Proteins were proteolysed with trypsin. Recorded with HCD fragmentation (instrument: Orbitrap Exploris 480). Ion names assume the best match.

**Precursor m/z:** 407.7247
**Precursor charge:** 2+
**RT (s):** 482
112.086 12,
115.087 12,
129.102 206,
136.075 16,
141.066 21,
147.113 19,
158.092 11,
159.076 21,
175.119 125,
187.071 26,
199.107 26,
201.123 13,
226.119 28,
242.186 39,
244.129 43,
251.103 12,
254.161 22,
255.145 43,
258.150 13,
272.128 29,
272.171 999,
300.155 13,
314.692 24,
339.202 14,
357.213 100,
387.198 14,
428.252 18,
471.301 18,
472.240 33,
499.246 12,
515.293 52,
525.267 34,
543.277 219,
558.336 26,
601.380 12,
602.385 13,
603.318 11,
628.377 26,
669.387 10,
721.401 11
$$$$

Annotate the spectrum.
175.119 y1, 272.171 y2, 387.198 y3, 515.293 y4, 258.150 y4^2, 628.377 y5, 314.692 y5^2, 187.071 b2, 300.155 b3, 428.252 b4, 543.277 b5, 158.092 y1-NH3, 254.161 y2-H2O, 255.145 y2-NH3, 525.267 b5-H2O, 159.076 a2, 242.186 internal IK, 244.129 internal KD, 357.213 internal DIK, 472.240 internal DIKD, 112.086 Imm-R-NH3

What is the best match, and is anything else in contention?
  ADIKDPR 0.99

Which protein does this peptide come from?
ATPase AAA-2 domain protein (Amuc_0059, B2ULB6), residues 558 to 564.

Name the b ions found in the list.
b2, b3, b4 and b5.

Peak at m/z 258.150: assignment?
That's y4^2 at m/z 258.150, in other words the last 4 residues (KDPR), charge 2+.

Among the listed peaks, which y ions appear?
y1, y2, y3, y4 and y5.